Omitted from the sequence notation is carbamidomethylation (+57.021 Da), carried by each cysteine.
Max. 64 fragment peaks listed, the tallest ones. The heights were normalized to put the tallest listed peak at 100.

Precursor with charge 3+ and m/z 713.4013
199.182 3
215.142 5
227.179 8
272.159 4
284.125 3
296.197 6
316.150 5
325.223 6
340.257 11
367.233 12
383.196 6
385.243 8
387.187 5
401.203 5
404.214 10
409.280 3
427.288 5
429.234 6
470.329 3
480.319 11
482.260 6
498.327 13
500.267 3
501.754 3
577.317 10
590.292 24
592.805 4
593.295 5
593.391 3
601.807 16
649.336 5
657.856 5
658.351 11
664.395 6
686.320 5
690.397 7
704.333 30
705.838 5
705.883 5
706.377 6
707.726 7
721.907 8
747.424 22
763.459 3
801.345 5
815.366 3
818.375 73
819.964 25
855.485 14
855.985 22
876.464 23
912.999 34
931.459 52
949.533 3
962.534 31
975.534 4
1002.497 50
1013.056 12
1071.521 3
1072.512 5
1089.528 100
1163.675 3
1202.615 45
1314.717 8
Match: LTVDAPVKPELVEGITSIEK
Est. probability: 99%
Mods: none
Error: -2.9 ppm
Share of listed intensity explained: 34%
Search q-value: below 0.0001
Observed mass: 2137.182 Da
Order not fixed by the main ion series: P6-V7, P9-L11, T16-K20
Peak annotations:
215.142  b2+
272.159  internal-GIT
284.125  internal-DAP
296.197  b3-H2O+
316.150  internal-TVD
325.223  internal-PVK
387.187  internal-TVDA
401.203  internal-EGIT
429.234  b4+
482.260  b5-H2O+
500.267  b5+
577.317  y5+
657.856  y12++
690.397  y6+
707.726  parent-NH3+++
721.907  y13++
747.424  y7+
819.964  y15++
855.485  y16++
855.985  y16++ 13C
876.464  y8+
912.999  y17++
962.534  y18++
975.534  y9+
1013.056  y19++
1163.675  b11+
1314.717  y12+

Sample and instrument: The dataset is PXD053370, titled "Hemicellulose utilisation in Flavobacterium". Taxonomy: Flavobacterium sp. F52. Sample conditions: strain: DSM2064 (UW101); material: whole cells; medium: minimal A medium with glucose. Digestion of the proteins employed trypsin. MS/MS acquired on Orbitrap Fusion.